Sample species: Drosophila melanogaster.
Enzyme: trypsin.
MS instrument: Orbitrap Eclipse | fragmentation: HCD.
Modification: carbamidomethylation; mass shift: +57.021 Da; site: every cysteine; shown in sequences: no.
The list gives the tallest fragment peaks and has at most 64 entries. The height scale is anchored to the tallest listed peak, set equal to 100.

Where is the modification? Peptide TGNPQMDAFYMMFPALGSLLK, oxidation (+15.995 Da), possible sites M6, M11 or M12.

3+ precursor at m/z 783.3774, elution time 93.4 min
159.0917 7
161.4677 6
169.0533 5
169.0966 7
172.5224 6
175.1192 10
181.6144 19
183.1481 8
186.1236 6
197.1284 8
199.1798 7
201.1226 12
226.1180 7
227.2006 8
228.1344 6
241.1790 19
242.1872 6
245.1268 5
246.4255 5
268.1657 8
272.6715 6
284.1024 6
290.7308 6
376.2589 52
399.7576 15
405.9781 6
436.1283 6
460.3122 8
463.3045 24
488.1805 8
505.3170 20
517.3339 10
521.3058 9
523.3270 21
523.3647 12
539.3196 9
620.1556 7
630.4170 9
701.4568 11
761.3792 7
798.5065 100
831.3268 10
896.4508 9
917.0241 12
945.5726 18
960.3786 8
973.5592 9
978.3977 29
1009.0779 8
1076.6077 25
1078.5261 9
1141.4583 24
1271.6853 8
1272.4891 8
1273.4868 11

The modification is assigned to M6: TGNPQM[Oxidation]DAFYMMFPALGSLLK. With the modification on M6 there is a fit to b8 at 831.3268, b9 at 978.3977 and b10 at 1141.4583; with it on M11 there is not. It is M6, and not M12, that fits b9 at 978.3977, y10 at 1076.6077 and b10 at 1141.4583.

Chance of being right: 99%
Identified fragments: 242.1872 y2-H2O; 245.1268 a3; 399.7576 y8^2+; 460.3122 y4; 488.1805 internal PQM[Oxidation]D; 517.3339 y5; 539.3196 internal PALGSL; 630.4170 y6; 701.4568 y7; 798.5065 y8; 831.3268 b8; 945.5726 y9; 960.3786 b9-H2O; 978.3977 b9; 1076.6077 y10; 1141.4583 b10; 1272.4891 b11; 1273.4868 b11 iso1